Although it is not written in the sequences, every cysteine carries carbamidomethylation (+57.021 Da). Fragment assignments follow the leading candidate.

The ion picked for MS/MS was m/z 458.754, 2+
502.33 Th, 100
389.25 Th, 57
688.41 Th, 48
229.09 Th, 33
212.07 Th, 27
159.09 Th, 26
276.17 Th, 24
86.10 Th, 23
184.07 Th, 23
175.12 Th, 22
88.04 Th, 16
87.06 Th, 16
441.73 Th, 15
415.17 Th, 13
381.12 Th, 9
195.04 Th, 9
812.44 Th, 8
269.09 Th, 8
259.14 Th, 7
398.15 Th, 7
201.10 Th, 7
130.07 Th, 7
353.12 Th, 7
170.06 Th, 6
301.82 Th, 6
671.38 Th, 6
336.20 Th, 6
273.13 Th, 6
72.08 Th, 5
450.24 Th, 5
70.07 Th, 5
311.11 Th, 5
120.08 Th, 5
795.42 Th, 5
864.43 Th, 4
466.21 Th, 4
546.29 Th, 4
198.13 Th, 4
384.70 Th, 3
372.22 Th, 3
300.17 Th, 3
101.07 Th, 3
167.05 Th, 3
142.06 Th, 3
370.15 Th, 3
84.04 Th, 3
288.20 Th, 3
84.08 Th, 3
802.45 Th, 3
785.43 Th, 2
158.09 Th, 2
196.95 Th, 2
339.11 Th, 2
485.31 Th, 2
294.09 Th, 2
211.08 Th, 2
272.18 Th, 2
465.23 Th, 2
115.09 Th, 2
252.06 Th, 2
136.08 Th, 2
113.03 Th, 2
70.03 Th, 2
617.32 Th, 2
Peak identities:
y(4) 502.33
y(3) 389.25
y(5) 688.41
b(2) 229.09
b(2)-NH3 212.07
imm W 159.09
y(2) 276.17
imm L/I 86.10
y(1) 175.12
a(1) 87.06
b(3) 415.17
y(2)-NH3 259.14
b(3)-NH3 398.15
a(2) 201.10
y(5)-NH3 671.38
y(5)-NH3^2 336.20
p-NH3^2 450.24
y(3)-NH3 372.22
internal WL 300.17
y(6) 802.45
y(6)-NH3 785.43
y(1)-NH3 158.09
y(4)-NH3 485.31
b(2)-H2O 211.08
internal WL-CO 272.18
Candidate sequences:
1. NNWLLTR: 0.99
Modifications: none | Formula: C41H65N13O11 | Intensity explained: 69% | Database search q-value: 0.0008 | Organism: Sordaria macrospora | Precursor neutral mass: 915.493 Da | Peptide ends: one end was not made by the enzyme

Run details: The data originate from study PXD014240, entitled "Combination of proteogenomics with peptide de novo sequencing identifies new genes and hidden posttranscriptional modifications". Sample source (organism): Sordaria macrospora. Sample conditions: strain: R19027 (wild type); genotype: wild type; genome: PRJNA391581; material: mycelium; time: 7 days; medium: BMM liquid medium; method: trypsin digestion, pH 8. Digestion enzyme: trypsin.